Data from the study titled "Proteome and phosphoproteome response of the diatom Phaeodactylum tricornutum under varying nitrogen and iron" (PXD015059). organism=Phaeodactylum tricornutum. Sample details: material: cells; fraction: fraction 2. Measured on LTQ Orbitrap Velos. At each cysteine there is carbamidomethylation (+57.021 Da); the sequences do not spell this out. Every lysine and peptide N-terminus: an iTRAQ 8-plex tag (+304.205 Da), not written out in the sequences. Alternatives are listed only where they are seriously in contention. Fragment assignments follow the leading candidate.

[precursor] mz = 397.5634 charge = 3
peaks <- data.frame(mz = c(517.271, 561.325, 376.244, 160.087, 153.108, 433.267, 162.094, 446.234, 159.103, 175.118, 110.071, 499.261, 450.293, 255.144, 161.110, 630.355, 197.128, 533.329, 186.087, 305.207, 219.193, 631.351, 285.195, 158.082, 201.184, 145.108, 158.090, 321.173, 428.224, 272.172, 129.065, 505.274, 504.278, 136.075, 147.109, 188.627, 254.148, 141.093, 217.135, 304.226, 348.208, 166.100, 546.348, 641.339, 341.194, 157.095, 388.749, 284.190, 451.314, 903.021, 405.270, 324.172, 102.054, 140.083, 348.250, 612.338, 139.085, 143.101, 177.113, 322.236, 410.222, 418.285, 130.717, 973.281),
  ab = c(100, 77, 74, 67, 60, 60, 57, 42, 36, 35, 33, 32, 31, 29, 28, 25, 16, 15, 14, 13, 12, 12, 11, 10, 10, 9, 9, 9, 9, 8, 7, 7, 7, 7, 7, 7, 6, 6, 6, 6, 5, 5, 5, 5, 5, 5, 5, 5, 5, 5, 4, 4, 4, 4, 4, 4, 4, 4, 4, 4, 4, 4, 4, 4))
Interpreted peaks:
158.090,y1-NH3
175.118,y1
186.087,internal GQ
255.144,y2-NH3
272.172,y2
305.207,whole tag
341.194,y3-H2O
348.250,a1
376.244,b1
405.270,a2
428.224,y4-H2O
433.267,b2
446.234,y4
499.261,y5-H2O
517.271,y5
533.329,a3
561.325,b3
612.338,y6-H2O
630.355,y6
631.351,y6 iso1
Interpretation: AGQIASSPR - 99%
Modifications: only the fixed ones
Formula: C43[13C]7H87N16[15N]O16
Theoretical neutral mass: 1189.6722 Da
Mass error: -3.2 ppm
Intensity explained: 51%
Bond coverage: 7 of 8